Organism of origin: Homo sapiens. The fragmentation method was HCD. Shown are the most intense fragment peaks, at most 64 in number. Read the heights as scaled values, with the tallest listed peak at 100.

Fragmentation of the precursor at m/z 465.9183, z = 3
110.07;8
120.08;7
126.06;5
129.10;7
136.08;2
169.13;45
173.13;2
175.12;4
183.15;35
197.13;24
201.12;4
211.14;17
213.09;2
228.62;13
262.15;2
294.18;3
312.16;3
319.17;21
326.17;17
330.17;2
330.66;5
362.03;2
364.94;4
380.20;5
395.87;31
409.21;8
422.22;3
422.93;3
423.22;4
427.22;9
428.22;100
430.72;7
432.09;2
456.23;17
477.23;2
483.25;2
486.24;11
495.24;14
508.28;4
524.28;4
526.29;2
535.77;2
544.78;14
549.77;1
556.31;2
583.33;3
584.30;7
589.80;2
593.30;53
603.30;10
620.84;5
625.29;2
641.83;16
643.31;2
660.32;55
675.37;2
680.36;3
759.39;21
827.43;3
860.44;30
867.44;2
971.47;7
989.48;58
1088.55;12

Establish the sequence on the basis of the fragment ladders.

The precursor at m/z 465.9183, charge 3+, has a neutral mass of 1394.733 Da.

Beginning at water plus a proton (19.018), read the y ions from the C-terminus:
y1 175.12: +156.10 = R
y2 262.15: +87.03 = S
y3 319.17: +57.02 = G
y4 456.23: +137.06 = H
y5 603.30: +147.07 = F
y6 660.32: +57.02 = G
y7 759.39: +99.07 = V
y8 860.44: +101.05 = T
y9 989.48: +129.04 = E
y10 1088.55: +99.07 = V
Last y ion to MH+: 307.19 = a stretch that the mass alone does not identify

Partial sequence: <307.19>VETVGFHGSR.

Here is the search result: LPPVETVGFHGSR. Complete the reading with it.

Gap 307.19 -> LPP (307.190)
The whole peptide comes to 1394.731 Da, against 1394.733 measured.

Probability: 99%
Fragment assignments: 175.12 y1 +R, 262.15 y2 +S, 319.17 y3 +G, 456.23 y4 +H, 228.62 y4++, 603.30 y5 +F, 660.32 y6 +G, 330.66 y6++, 759.39 y7 +V, 380.20 y7++, 860.44 y8 +T, 430.72 y8++, 989.48 y9 +E, 495.24 y9++, 1088.55 y10 +V, 544.78 y10++, 593.30 y11++ +P, 395.87 y11+++, 641.83 y12++ +P, 428.22 y12+++, 211.14 b2 +LP, 971.47 y9-H2O, 486.24 y9-H2O++, 535.77 y10-H2O++, 584.30 y11-H2O++, 183.15 a2, 169.13 int. PV-CO, 173.13 int. TV-CO, 197.13 int. PV, 201.12 int. TV, 294.18 int. PPV, 312.16 int. VET-H2O, 326.17 int. PVE, 330.17 int. VET, 423.22 int. PPVE, 427.22 int. PVET, 526.29 int. PVETV, 110.07 immonium H, 120.08 immonium F